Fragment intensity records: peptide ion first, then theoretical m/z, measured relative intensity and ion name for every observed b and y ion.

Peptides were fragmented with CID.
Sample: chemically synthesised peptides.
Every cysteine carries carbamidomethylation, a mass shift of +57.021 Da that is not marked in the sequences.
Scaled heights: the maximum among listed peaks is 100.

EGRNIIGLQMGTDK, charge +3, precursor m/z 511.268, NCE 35
849.41 (100) [y(8)]
679.31 (66) [y(6)]
491.28 (51) [b(9)++]
551.25 (48) [y(5)]
420.21 (35) [y(4)]
342.20 (31) [b(6)++]
427.25 (29) [b(8)++]
425.21 (26) [y(8)++]
570.30 (22) [b(5)]
556.80 (21) [b(10)++]
481.75 (19) [y(9)++]
683.38 (17) [b(6)]
396.70 (12) [y(7)++]
740.40 (12) [b(7)]
792.39 (12) [y(7)]
340.16 (11) [y(6)++]
370.71 (11) [b(7)++]
363.19 (7) [y(3)]
693.35 (7) [b(13)++]
853.49 (6) [b(8)]
585.31 (5) [b(11)++]
285.65 (4) [b(5)++]
635.83 (4) [b(12)++]
262.14 (3) [y(2)]
276.13 (3) [y(5)++]
962.50 (3) [y(9)]
457.22 (2) [b(4)]
701.88 (2) [y(13)++]
229.11 (1) [b(4)++]
981.55 (1) [b(9)]

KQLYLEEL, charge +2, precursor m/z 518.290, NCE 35
904.48 (100) [b(7)]
775.43 (78) [b(6)]
646.39 (60) [b(5)]
452.74 (41) [b(7)++]
533.31 (37) [b(4)]
370.24 (33) [b(3)]
666.33 (31) [y(5)]
503.27 (28) [y(4)]
390.19 (24) [y(3)]
261.14 (19) [y(2)]
779.42 (10) [y(6)]
388.22 (5) [b(6)++]
257.16 (3) [b(2)]
907.48 (1) [y(7)]

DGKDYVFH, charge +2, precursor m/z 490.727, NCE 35
433.21 (100) [y(7)++]
680.30 (56) [y(5)]
825.38 (39) [b(7)]
678.31 (27) [b(6)]
404.70 (21) [y(6)++]
565.28 (21) [y(4)]
156.08 (20) [y(1)]
303.15 (19) [y(2)]
416.18 (19) [b(4)]
283.14 (9) [y(4)++]
402.21 (9) [y(3)]
579.24 (9) [b(5)]
301.15 (6) [b(3)]
808.40 (6) [y(6)]
340.66 (3) [y(5)++]
413.19 (3) [b(7)++]
290.12 (1) [b(5)++]
339.66 (1) [b(6)++]

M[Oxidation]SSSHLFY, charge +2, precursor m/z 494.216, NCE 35
806.35 (100) [b(7)]
182.08 (53) [y(1)]
403.68 (52) [b(7)++]
659.28 (43) [b(6)]
329.15 (36) [y(2)]
753.36 (18) [y(6)]
330.14 (16) [b(6)++]
235.07 (14) [b(2)]
546.20 (8) [b(5)]
666.32 (8) [y(5)]
840.39 (7) [y(7)]
442.23 (5) [y(3)]
579.29 (3) [y(4)]
322.11 (2) [b(3)]
409.14 (2) [b(4)]
420.70 (1) [y(7)++]

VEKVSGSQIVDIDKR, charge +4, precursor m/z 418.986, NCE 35
482.28 (100) [y(13)+++]
525.29 (87) [y(14)+++]
429.76 (48) [y(7)++]
514.29 (35) [b(10)++]
373.21 (32) [y(6)++]
266.17 (26) [y(4)++]
493.79 (22) [y(8)++]
303.21 (20) [y(2)]
658.86 (19) [y(12)++]
323.68 (17) [y(5)++]
646.35 (16) [y(5)]
229.12 (13) [b(2)]
609.33 (10) [y(11)++]
600.34 (9) [b(6)]
344.19 (7) [b(7)++]
358.54 (7) [y(9)+++]
464.76 (7) [b(9)++]
565.81 (7) [y(10)++]
571.81 (7) [b(11)++]
408.22 (6) [b(8)++]
815.43 (6) [b(8)]
152.11 (4) [y(2)++]
175.12 (4) [y(1)]
456.28 (4) [b(4)]
531.32 (4) [y(4)]
537.30 (4) [y(9)++]
543.31 (4) [b(5)]
687.37 (4) [b(7)]
745.42 (4) [y(6)]
286.84 (3) [y(7)+++]
300.67 (3) [b(6)++]
329.53 (3) [y(8)+++]
357.21 (3) [b(3)]
406.55 (3) [y(11)+++]
685.86 (3) [b(13)++]
439.58 (1) [y(12)+++]

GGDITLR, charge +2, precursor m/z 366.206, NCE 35
389.25 (100) [y(3)]
343.16 (41) [b(4)]
502.33 (25) [y(4)]
617.36 (20) [y(5)]
230.08 (16) [b(3)]
309.18 (16) [y(5)++]
288.20 (15) [y(2)]
444.21 (9) [b(5)]
175.12 (6) [y(1)]
557.29 (4) [b(6)]
115.05 (3) [b(2)]
337.70 (3) [y(6)++]

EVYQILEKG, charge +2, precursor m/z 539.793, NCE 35
446.26 (100) [y(4)]
502.28 (88) [b(8)++]
333.18 (43) [y(3)]
559.34 (43) [y(5)]
875.45 (40) [b(7)]
204.13 (38) [y(2)]
850.47 (36) [y(7)]
344.21 (33) [y(6)++]
425.74 (29) [y(7)++]
687.40 (26) [y(6)]
633.32 (19) [b(5)]
520.24 (17) [b(4)]
746.41 (17) [b(6)]
475.27 (12) [y(8)++]
229.12 (10) [b(2)]
392.18 (7) [b(3)]

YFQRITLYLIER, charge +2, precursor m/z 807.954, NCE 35
907.52 (100) [y(7)]
1440.79 (86) [b(11)]
1020.61 (72) [y(8)]
1198.66 (54) [b(9)]
1085.58 (53) [b(8)]
1311.75 (41) [b(10)]
693.39 (38) [y(5)]
922.51 (32) [b(7)]
595.30 (23) [b(4)]
530.33 (22) [y(4)]
417.25 (16) [y(3)]
708.38 (14) [b(5)]
652.89 (13) [y(10)++]
726.42 (10) [y(11)++]
439.20 (9) [b(3)]
588.86 (5) [y(9)++]
599.83 (5) [b(9)++]
304.16 (4) [y(2)]
543.29 (4) [b(8)++]
720.90 (4) [b(11)++]
311.14 (2) [b(2)]
405.22 (2) [b(6)++]
656.38 (2) [b(10)++]
510.81 (1) [y(8)++]

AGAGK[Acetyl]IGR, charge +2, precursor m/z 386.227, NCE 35
322.20 (100) [y(6)++]
345.22 (79) [y(3)]
572.35 (65) [y(5)]
232.14 (55) [y(2)]
427.23 (42) [b(5)]
350.71 (37) [y(7)++]
540.31 (32) [b(6)]
643.39 (19) [y(6)]
515.33 (17) [y(4)]
200.10 (15) [b(3)]
129.07 (11) [b(2)]
286.68 (10) [y(5)++]
175.12 (7) [y(1)]
257.12 (7) [b(4)]
299.17 (7) [b(7)++]
700.41 (6) [y(7)]
258.17 (5) [y(4)++]
597.34 (5) [b(7)]
214.12 (1) [b(5)++]

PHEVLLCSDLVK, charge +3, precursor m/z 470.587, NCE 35
721.35 (100) [y(6)]
576.31 (83) [b(5)]
345.20 (68) [b(6)++]
425.22 (60) [b(7)++]
361.18 (56) [y(6)++]
561.32 (54) [y(5)]
417.72 (47) [y(7)++]
632.32 (25) [b(11)++]
689.40 (25) [b(6)]
582.79 (19) [b(10)++]
288.66 (18) [b(5)++]
359.27 (18) [y(3)]
463.23 (15) [b(4)]
834.44 (15) [y(7)]
526.25 (8) [b(9)++]
147.11 (7) [y(1)]
523.80 (7) [y(9)++]
235.12 (6) [b(2)]
246.18 (3) [y(2)]
281.17 (3) [y(5)++]
364.16 (3) [b(3)]
588.32 (3) [y(10)++]

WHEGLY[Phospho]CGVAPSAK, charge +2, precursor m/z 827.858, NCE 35
573.26 (100) [y(10)++]
1253.48 (48) [b(10)]
734.82 (37) [y(13)++]
1202.53 (37) [y(11)]
1182.44 (31) [b(9)]
402.23 (27) [y(4)]
324.15 (26) [b(2)]
473.27 (20) [y(5)]
1331.57 (20) [y(12)]
453.19 (19) [b(3)]
1032.42 (18) [y(9)]
789.39 (15) [y(8)]
623.29 (9) [b(5)]
629.36 (8) [y(7)]
754.81 (8) [b(13)++]
866.32 (6) [b(6)]
1026.35 (6) [b(7)]
1145.51 (6) [y(10)]
601.77 (5) [y(11)++]
719.29 (5) [b(12)++]
305.18 (4) [y(3)]
675.77 (4) [b(11)++]
1508.60 (4) [b(13)]
395.20 (3) [y(8)++]
513.68 (3) [b(7)++]
572.34 (3) [y(6)]
627.24 (3) [b(10)++]
666.29 (3) [y(12)++]
315.18 (2) [y(7)++]
510.21 (2) [b(4)]
542.19 (2) [b(8)++]
591.73 (2) [b(9)++]
1350.53 (2) [b(11)]
516.71 (1) [y(9)++]
1083.38 (1) [b(8)]
1437.57 (1) [b(12)]
1468.63 (1) [y(13)]

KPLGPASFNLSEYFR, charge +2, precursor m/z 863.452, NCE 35
1387.66 (100) [y(12)]
799.40 (92) [y(14)++]
750.88 (42) [y(13)++]
1330.64 (42) [y(11)]
1075.52 (33) [y(8)]
1500.75 (29) [y(13)]
701.33 (25) [y(5)]
798.45 (25) [b(8)]
814.41 (25) [y(6)]
928.45 (25) [y(7)]
1162.55 (25) [y(9)]
485.25 (21) [y(3)]
776.40 (21) [b(14)++]
694.34 (17) [y(12)++]
1597.80 (17) [y(14)]
665.82 (12) [y(11)++]
1025.58 (12) [b(10)]
1241.65 (12) [b(12)]
339.24 (8) [b(3)]
396.26 (8) [b(4)]
464.73 (8) [y(7)++]
493.31 (8) [b(5)]
614.29 (8) [y(4)]
617.30 (8) [y(10)++]
702.86 (8) [b(13)++]
912.49 (8) [b(9)]
1112.61 (8) [b(11)]
1233.59 (8) [y(10)]
1551.78 (8) [b(14)]
556.81 (4) [b(11)++]
564.35 (4) [b(6)]
581.78 (4) [y(9)++]
621.33 (4) [b(12)++]
651.38 (4) [b(7)]
1404.72 (4) [b(13)]

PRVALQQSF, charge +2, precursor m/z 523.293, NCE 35
440.75 (100) [b(8)++]
665.41 (69) [b(6)]
793.47 (65) [b(7)]
537.35 (53) [b(5)]
253.12 (35) [y(2)]
397.24 (35) [b(7)++]
424.27 (26) [b(4)]
880.50 (23) [b(8)]
166.09 (21) [y(1)]
509.24 (21) [y(4)]
381.18 (17) [y(3)]
254.16 (16) [b(2)]
333.21 (11) [b(6)++]
622.32 (10) [y(5)]
792.43 (8) [y(7)]
353.23 (5) [b(3)]
693.36 (3) [y(6)]
474.77 (2) [y(8)++]
269.18 (1) [b(5)++]

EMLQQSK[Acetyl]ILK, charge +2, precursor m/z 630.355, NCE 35
758.48 (100) [y(6)]
500.31 (65) [y(8)++]
886.54 (51) [y(7)]
373.28 (42) [y(3)]
444.22 (41) [b(7)++]
543.39 (34) [y(4)]
999.62 (31) [y(8)]
500.76 (28) [b(8)++]
1113.60 (26) [b(9)]
260.20 (25) [y(2)]
1000.51 (21) [b(8)]
887.43 (20) [b(7)]
261.09 (14) [b(2)]
374.17 (12) [b(3)]
502.23 (12) [b(4)]
565.83 (6) [y(9)++]
717.32 (6) [b(6)]
557.30 (2) [b(9)++]
1130.66 (2) [y(9)]